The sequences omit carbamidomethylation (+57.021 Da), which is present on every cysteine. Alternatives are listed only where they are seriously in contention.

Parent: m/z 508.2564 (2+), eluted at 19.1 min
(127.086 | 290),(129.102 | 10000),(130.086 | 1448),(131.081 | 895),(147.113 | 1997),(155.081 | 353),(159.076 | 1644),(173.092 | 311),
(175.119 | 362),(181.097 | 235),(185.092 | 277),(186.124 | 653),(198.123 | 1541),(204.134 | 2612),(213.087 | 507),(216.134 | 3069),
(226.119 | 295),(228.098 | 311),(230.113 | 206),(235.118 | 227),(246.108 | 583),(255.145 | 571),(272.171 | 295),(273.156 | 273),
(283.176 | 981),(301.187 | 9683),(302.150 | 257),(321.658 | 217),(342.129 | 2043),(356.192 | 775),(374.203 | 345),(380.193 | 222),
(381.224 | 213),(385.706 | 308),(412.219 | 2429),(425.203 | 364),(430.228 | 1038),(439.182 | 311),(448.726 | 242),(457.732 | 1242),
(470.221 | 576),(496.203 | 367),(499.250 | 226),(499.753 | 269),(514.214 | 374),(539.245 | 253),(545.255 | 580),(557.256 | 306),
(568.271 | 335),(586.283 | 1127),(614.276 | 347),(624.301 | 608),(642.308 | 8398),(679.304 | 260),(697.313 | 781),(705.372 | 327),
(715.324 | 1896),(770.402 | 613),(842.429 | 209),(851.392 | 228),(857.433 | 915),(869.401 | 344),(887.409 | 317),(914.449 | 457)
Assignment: TGSKPDEPGK (confident, 99%)
Mods: none | Calculated monoisotopic mass: 1014.4982 Da | Precursor error: +0.1 ppm | Matched intensity: 92% | Cleavages seen: 9 of 9 | Protein's organism: Homo sapiens | Order not shown by the fragments: none
Assigned peaks: y1 = 147.113, y2 = 204.134, y3 = 301.187, y4 = 430.228, y5 = 545.255, y6 = 642.308, y6++ = 321.658, y7 = 770.402, y7++ = 385.706, y8 = 857.433, y9 = 914.449, y9++ = 457.732, b2 = 159.076, b3 = 246.108, b4 = 374.203, b6 = 586.283, b7 = 715.324, b9 = 869.401, y1-H2O = 129.102, y1-NH3 = 130.086, y2-H2O = 186.124, y3-H2O = 283.176, y4-H2O = 412.219, y6-H2O = 624.301, y9-H2O++ = 448.726, b3-H2O = 228.098, b4-H2O = 356.192, b6-H2O = 568.271, b7-H2O = 697.313, b9-H2O = 851.392, a2 = 131.081, precursor-H2O++ = 499.250, PG-CO internal = 127.086, PG internal = 155.081, PD-CO internal = 185.092, SK-H2O internal = 198.123, PD internal = 213.087, SK internal = 216.134, GSK-H2O internal = 255.145, GSK internal = 273.156, PDE internal = 342.129, PDEP internal = 439.182, KPDE internal = 470.221, PDEPG internal = 496.203, precursor-H2O++ iso1 = 499.753

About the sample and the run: organism=Homo sapiens. Sample details: clinical group: histologically normal; time: fetal; material: brain; extract: basic reversed-phase peptide fractionation; method: basic reversed-phase fractionation, LTQ Orbitrap Elite; fraction: 16. Fragmentation = HCD.